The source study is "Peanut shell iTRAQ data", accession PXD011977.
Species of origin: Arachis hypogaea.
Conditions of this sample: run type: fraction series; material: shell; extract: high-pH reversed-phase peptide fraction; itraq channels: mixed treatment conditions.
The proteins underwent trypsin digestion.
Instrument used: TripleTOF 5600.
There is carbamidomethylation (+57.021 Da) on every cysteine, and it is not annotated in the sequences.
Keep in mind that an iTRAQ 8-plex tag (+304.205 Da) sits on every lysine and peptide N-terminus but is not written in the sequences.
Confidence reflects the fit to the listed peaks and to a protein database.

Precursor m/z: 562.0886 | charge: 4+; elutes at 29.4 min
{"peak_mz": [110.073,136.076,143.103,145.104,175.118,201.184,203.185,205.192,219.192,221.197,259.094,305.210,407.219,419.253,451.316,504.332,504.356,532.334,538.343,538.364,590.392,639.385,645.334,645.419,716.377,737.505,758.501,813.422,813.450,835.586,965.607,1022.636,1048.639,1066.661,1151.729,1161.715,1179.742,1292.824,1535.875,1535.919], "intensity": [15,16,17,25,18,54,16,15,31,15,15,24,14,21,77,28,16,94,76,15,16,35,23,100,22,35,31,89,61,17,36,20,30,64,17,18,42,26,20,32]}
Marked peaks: 451.316 -> y1, 538.343 -> y2, 639.385 -> y3, 737.505 -> b1, 965.607 -> b3, 1066.661 -> b4, 1179.742 -> b5, 1292.824 -> b6, 1535.919 -> b8, 1048.639 -> b4-H2O, 305.210 -> intact tag
Best candidate: KVETLLQDATSK
Assignment confidence: firm, 99%
Mods: only the fixed ones
Precursor mass error: -9.1 ppm
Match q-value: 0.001
Protein match: Succinate-semialdehyde dehydrogenase (Ahy_A07g035935, A0A445CEU3)
Protein positions: 392-403
Stretches of unproven order: V2-E3, Q7-D8
Another precursor seems to contribute: GGLIILPAGIYHR [z=3] - 175.118 -> y1, 419.253 -> b2, 532.334 -> b3, 645.419 -> b4, 716.377 -> y6, 758.501 -> b5, 813.422 -> y7